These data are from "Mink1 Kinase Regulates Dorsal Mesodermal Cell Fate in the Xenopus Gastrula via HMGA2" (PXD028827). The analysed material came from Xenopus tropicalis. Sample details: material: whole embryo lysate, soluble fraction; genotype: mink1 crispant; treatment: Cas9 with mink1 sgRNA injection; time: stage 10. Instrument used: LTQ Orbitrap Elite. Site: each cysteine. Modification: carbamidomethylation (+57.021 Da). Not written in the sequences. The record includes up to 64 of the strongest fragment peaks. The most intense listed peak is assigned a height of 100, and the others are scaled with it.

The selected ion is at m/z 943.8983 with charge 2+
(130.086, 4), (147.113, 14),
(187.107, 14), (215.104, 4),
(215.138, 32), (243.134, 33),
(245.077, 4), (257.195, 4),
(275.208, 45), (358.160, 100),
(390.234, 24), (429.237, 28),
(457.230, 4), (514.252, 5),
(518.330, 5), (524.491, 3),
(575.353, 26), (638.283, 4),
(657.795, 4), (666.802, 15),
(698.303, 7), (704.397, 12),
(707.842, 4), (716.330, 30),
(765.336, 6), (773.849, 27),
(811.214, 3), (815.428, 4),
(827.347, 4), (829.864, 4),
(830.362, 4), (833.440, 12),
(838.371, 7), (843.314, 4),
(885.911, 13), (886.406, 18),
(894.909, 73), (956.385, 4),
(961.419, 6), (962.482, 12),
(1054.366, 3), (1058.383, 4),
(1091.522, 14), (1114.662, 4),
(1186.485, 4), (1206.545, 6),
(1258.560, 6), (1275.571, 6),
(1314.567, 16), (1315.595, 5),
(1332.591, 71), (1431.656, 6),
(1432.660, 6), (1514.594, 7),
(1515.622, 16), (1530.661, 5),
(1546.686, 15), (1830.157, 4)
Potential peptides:
1. IEDVGS(ph)DEEEEGKDKK | confident, 99%
Modified residues: phosphorylation on S6
Calculated mass: 1885.7830 Da
Precursor error: -0.5 ppm
Cleavages seen: 14 of 15
Measured neutral mass: 1885.782 Da
Residues the ladder does not order: I1-E2
What each peak is: 130.086 [y1-NH3], 147.113 [y1], 187.107 [int DV-CO], 215.104 [int DV], 215.138 [a2], 243.134 [b2], 245.077 [int ED], 257.195 [y2-H2O], 275.208 [y2], 358.160 [b3], 390.234 [y3], 429.237 [a4], 457.230 [b4], 514.252 [b5], 518.330 [y4], 575.353 [y5], 638.283 [y11-H3PO4^2], 666.802 [y12-H3PO4^2], 698.303 [b7-H3PO4], 704.397 [y6], 716.330 [y13-H3PO4^2], 773.849 [y14-H3PO4^2], 815.428 [y7-H2O], 827.347 [b8-H3PO4], 833.440 [y7], 838.371 [y15-H3PO4^2], 894.909 [parent-H3PO4^2], 956.385 [b9-H3PO4], 962.482 [y8], 1054.366 [b9], 1091.522 [y9], 1206.545 [y10], 1275.571 [y11-H3PO4], 1332.591 [y12-H3PO4], 1431.656 [y13-H3PO4], 1432.660 [y13-H3PO4 13C], 1514.594 [b14-H3PO4], 1546.686 [y14-H3PO4]